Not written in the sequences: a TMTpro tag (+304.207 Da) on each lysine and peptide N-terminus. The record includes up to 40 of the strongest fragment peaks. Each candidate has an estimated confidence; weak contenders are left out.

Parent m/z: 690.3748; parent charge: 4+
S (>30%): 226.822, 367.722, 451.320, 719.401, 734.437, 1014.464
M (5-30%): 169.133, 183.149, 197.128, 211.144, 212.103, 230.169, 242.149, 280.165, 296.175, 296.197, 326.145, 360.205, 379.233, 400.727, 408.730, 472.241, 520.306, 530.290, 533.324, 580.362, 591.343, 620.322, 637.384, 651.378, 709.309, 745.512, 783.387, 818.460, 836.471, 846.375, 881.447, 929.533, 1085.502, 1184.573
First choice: TNAQPISVIQIDDPNNPGEK (confidence 90%)
Mods: only the fixed ones; Calculated mass: 2757.4794 Da; Precursor error: -3.4 ppm; Share of listed intensity explained: 50%; Cleavages seen: 9 of 19; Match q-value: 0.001; Order not shown by the fragments: T1-N2, P5-I6, S7-D13, P14-N16
Peak assignments: 719.40 -> b4 | 734.44 -> y4 | 451.32 -> y1 | 367.72 -> y4^2 | 637.38 -> y3 | 520.31 -> b2 | 591.34 -> b3 | 183.15 -> internal-PI-CO | 580.36 -> y2 | 212.10 -> internal-PN | 211.14 -> internal-PI | 326.15 -> internal-PNN | 530.29 -> y7^2 | 929.53 -> b6 | 242.15 -> internal-IQ

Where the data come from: Proteins were cut into peptides with trypsin. Data acquired on Orbitrap Fusion Lumos.